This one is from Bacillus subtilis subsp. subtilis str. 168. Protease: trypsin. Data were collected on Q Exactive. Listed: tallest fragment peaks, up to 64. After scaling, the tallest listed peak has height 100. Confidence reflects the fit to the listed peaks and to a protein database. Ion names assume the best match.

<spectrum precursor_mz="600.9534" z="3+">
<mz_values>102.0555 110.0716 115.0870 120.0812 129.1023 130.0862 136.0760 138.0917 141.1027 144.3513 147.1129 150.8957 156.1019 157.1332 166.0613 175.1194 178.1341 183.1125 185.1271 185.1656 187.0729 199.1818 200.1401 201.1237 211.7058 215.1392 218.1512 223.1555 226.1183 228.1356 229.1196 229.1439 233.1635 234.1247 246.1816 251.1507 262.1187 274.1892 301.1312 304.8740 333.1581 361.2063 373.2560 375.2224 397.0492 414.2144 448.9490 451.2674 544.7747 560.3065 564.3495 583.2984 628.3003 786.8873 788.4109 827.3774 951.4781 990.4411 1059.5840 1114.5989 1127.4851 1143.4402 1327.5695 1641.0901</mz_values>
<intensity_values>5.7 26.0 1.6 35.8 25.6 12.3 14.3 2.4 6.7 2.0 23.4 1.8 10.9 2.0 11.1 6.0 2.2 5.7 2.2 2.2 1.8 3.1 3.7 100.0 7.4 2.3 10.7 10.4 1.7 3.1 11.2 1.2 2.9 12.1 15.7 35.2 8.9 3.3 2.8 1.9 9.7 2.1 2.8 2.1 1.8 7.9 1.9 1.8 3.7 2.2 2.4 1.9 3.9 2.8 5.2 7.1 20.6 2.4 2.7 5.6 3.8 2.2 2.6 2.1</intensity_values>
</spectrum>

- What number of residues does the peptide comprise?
  It contains 15 residues.

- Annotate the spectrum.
  immonium H 110.0716 | immonium F 120.0812 | y1-H2O 129.1023 | y1-NH3 130.0862 | immonium Y 136.0760 | y1 147.1129 | internal-AL-CO 157.1332 | internal-AL 185.1271 | a2 201.1237 | internal-LH-CO 223.1555 | b2 229.1196 | internal-FN-CO 234.1247 | y2 246.1816 | internal-LH 251.1507 | internal-FN 262.1187 | internal-HY 301.1312 | internal-FNA 333.1581 | y3 361.2063 | internal-LHY 414.2144 | y7 827.3774 | y8 990.4411

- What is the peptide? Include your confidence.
  DIFNALHYTSYDDVK
Match confidence: 99%
Other contenders: none

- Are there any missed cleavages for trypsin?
  There are none.

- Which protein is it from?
  Uracil-DNA glycosylase (ung, P39615), residues 44 to 58.

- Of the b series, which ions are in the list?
  b2.